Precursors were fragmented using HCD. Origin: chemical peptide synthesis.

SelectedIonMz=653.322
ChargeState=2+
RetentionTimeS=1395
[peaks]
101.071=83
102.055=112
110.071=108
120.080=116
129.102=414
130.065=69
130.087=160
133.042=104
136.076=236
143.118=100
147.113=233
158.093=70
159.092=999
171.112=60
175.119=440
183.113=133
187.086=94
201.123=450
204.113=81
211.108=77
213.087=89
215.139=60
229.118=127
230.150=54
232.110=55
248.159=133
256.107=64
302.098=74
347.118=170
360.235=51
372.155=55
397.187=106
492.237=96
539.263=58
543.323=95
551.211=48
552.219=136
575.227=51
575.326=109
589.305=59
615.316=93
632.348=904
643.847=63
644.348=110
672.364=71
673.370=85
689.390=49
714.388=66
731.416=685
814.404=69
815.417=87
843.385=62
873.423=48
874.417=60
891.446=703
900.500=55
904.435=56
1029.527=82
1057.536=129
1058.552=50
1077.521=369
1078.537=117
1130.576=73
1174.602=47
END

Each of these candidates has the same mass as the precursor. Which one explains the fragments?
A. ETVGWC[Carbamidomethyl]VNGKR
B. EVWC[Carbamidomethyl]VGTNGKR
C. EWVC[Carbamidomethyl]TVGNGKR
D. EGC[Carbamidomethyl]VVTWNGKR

EVWC[Carbamidomethyl]VGTNGKR, candidate B. Matched fragment ions of the b and y series: 2 for A, 10 for B, 5 for C and 2 for D.

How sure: 0.99
Identified fragments:
* 102.055 = a1
* 133.042 = Imm-C(cam)
* 158.093 = y1-NH3
* 159.092 = Imm-W
* 175.119 = y1
* 201.123 = a2
* 211.108 = b2-H2O
* 229.118 = b2
* 347.118 = internal WC[Carbamidomethyl]
* 360.235 = y3
* 397.187 = b3-H2O
* 539.263 = y9 2+
* 575.227 = b4
* 575.326 = y5
* 615.316 = y6-NH3
* 632.348 = y6
* 714.388 = y7-NH3
* 731.416 = y7
* 874.417 = y8-NH3
* 891.446 = y8
* 1077.521 = y9